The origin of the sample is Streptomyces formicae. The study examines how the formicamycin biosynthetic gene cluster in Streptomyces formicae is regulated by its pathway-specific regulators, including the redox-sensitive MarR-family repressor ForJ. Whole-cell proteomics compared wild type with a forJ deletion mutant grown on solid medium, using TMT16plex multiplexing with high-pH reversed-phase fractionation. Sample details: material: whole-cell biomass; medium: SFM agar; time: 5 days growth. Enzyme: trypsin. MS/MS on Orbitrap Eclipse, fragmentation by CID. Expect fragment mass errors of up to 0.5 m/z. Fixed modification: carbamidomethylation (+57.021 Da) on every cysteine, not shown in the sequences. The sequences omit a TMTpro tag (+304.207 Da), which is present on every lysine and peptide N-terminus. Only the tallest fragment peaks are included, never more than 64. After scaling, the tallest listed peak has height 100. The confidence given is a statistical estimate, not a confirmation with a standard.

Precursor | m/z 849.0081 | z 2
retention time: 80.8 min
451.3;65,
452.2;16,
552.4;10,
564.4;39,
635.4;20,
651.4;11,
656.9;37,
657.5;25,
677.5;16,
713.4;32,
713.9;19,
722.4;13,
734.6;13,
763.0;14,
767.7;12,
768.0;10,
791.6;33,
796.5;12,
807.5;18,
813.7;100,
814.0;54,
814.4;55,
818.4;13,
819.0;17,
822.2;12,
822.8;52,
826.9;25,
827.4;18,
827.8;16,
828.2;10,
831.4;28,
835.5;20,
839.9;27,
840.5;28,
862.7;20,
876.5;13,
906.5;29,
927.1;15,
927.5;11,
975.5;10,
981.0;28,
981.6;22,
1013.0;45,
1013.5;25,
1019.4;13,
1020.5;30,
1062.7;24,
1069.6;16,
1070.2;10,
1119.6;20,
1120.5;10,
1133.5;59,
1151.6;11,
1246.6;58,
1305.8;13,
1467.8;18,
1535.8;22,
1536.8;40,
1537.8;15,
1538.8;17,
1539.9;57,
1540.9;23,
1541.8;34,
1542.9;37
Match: SNESLANLLK
Est. probability: 99%
PTMs: only the fixed ones; Backbone bonds with an ion: 8 of 9; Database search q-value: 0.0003; Neutral mass: 1696.002 Da
Fragment annotation:
451.3;65 <y1>,
452.2;16 <y1 M+1>,
552.4;10 <?>,
564.4;39 <y2>,
635.4;20 <b3>,
651.4;11 <?>,
656.9;37 <?>,
657.5;25 <?>,
677.5;16 <y3>,
713.4;32 <?>,
713.9;19 <?>,
722.4;13 <b4>,
734.6;13 <?>,
763.0;14 <?>,
767.7;12 <?>,
768.0;10 <?>,
791.6;33 <y4>,
796.5;12 <?>,
807.5;18 <?>,
813.7;100 <?>,
814.0;54 <?>,
814.4;55 <?>,
818.4;13 <b5-NH3>,
819.0;17 <?>,
822.2;12 <?>,
822.8;52 <?>,
826.9;25 <?>,
827.4;18 <?>,
827.8;16 <?>,
828.2;10 <?>,
831.4;28 <?>,
835.5;20 <b5>,
839.9;27 <precursor-H2O^2+>,
840.5;28 <?>,
862.7;20 <y5>,
876.5;13 <?>,
906.5;29 <b6>,
927.1;15 <?>,
927.5;11 <?>,
975.5;10 <y6>,
981.0;28 <?>,
981.6;22 <?>,
1013.0;45 <?>,
1013.5;25 <?>,
1019.4;13 <?>,
1020.5;30 <b7>,
1062.7;24 <y7>,
1069.6;16 <?>,
1070.2;10 <?>,
1119.6;20 <?>,
1120.5;10 <?>,
1133.5;59 <b8>,
1151.6;11 <?>,
1246.6;58 <b9>,
1305.8;13 <y9>,
1467.8;18 <?>,
1535.8;22 <?>,
1536.8;40 <?>,
1537.8;15 <?>,
1538.8;17 <?>,
1539.9;57 <?>,
1540.9;23 <?>,
1541.8;34 <?>,
1542.9;37 <?>